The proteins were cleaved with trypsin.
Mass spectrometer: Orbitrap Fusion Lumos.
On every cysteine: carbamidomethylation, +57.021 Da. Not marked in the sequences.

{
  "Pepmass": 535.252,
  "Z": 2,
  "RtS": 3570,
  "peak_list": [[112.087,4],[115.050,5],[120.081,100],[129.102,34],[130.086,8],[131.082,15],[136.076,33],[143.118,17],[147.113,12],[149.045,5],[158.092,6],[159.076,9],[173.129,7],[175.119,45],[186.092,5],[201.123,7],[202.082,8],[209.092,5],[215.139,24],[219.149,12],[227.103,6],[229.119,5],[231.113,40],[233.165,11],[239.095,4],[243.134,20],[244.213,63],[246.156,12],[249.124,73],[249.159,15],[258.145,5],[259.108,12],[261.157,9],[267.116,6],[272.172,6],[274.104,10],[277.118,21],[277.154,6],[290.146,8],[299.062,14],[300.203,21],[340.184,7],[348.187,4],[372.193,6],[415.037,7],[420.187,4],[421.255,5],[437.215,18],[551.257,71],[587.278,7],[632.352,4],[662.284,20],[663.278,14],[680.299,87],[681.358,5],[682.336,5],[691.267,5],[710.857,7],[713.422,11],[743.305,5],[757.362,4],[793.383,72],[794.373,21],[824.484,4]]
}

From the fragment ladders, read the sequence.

The precursor at m/z 535.252 with charge 2+ has a neutral mass of 1068.489 Da.

Take water plus a proton (19.018) as the start and read the y series from the C-terminus:
y1 175.119: +156.101 = R
y2 290.146: +115.027 = D
y3 437.215: +147.069 = F
y4 551.257: +114.042 = N
y5 680.299: +129.042 = E
y6 793.383: +113.084 = L/I
Intact peptide (MH+) less the final y ion: 276.11 = maybe E + F; order not shown

Partial sequence: (276.11 Da)LENFDR. Read L as L or I.

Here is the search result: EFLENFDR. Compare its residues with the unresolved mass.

276.11 = EF (calculated 276.111)
Calculated mass 1068.488 Da; observed 1068.489 Da.

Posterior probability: 99%
Ions assigned: 175.119: y1; 290.146: y2; 437.215: y3; 551.257: y4; 680.299: y5; 793.383: y6; 277.118: b2; 158.092: y1-NH3; 420.187: y3-NH3; 662.284: y5-H2O; 663.278: y5-NH3; 259.108: b2-H2O; 372.193: b3-H2O; 249.124: a2; 215.139: int. LE-CO; 243.134: int. LE; 112.087: imm(R-NH3); 120.081: imm(F)